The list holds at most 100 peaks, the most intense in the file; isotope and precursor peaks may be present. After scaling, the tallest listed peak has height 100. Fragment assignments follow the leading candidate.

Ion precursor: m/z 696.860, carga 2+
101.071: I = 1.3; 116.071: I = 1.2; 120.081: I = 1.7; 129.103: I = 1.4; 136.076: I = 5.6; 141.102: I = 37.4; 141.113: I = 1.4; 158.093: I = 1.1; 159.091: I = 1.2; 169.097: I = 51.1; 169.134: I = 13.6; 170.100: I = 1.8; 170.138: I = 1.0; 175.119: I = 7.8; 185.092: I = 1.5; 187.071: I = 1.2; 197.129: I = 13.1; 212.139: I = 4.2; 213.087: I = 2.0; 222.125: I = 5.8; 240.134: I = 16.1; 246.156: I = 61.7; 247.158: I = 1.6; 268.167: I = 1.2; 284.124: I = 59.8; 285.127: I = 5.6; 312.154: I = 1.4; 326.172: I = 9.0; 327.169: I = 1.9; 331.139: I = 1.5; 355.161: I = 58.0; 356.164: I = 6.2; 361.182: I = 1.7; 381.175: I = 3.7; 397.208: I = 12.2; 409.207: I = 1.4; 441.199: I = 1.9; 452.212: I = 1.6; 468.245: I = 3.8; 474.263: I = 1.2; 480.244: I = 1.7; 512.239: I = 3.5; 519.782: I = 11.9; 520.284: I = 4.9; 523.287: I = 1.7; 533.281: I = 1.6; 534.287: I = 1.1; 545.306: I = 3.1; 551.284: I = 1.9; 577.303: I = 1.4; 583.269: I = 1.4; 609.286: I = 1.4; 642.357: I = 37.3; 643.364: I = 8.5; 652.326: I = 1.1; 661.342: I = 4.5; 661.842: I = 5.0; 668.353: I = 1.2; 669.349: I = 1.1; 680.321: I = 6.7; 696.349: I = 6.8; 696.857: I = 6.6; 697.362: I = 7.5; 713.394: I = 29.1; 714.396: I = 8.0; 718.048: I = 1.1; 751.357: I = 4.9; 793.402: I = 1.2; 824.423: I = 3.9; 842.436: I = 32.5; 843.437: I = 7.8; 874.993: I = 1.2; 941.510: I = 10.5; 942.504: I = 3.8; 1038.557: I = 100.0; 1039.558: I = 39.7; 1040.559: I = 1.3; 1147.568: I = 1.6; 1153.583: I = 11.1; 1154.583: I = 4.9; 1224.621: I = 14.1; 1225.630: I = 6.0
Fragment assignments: [(141.102, "a2"), (158.093, "y1-NH3"), (169.097, "b2"), (169.134, "internal PV-CO"), (170.100, "b2 iso1"), (170.138, "internal PV-CO iso1"), (175.119, "y1"), (185.092, "internal DP-CO"), (187.071, "internal AD"), (197.129, "internal PV"), (212.139, "a3"), (213.087, "internal DP"), (222.125, "b3-H2O"), (240.134, "b3"), (246.156, "y2"), (247.158, "y2 iso1"), (284.124, "internal PAD"), (285.127, "internal PAD iso1"), (312.154, "internal DPV"), (326.172, "internal PVE"), (327.169, "a4"), (355.161, "b4"), (356.164, "b4 iso1"), (361.182, "y3"), (381.175, "internal PADP"), (397.208, "internal PVEA"), (441.199, "internal DPVE"), (452.212, "b5"), (468.245, "internal PAIDA"), (474.263, "y4"), (480.244, "internal PADPV"), (519.782, "y10²⁺"), (520.284, "y10²⁺ iso1"), (523.287, "a6"), (545.306, "y5"), (551.284, "b6"), (609.286, "internal PADPVE"), (642.357, "y6"), (643.364, "y6 iso1"), (652.326, "a7"), (661.342, "y13²⁺"), (661.842, "y13²⁺ iso1"), (680.321, "b7"), (696.857, "p²⁺"), (697.362, "p²⁺ iso1"), (713.394, "y7"), (714.396, "y7 iso1"), (751.357, "b8"), (824.423, "y8-H2O"), (842.436, "y8"), (843.437, "y8 iso1"), (941.510, "y9"), (1038.557, "y10"), (1039.558, "y10 iso1"), (1040.559, "y10 iso2"), (1147.568, "b12"), (1153.583, "y11"), (1154.583, "y11 iso1"), (1224.621, "y12"), (1225.630, "y12 iso1")]
Possible identities:
- APADPVEAPAIDAR | confident
PTMs: none; Chemical formula: C60H97N17O21; Share of listed intensity explained: 95%; Bond coverage: 13 of 13; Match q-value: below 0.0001; Source protein: Biotin carboxyl carrier protein of acetyl-CoA carboxylase (CCNA_01960, A0A0H3C9I8); Organism: Caulobacter vibrioides; Neutral mass: 1391.705 Da; Order not fixed by the main ion series: none

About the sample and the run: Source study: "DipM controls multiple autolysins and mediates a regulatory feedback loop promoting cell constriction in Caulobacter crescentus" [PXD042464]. The sample derives from Caulobacter vibrioides. Sample details: strain: NA1000 derivative; material: cells; extract: anti-FLAG co-immunoprecipitation after formaldehyde crosslinking. Proteolysis was carried out with trypsin. Precursors were fragmented using HCD; instrument: Q Exactive Plus.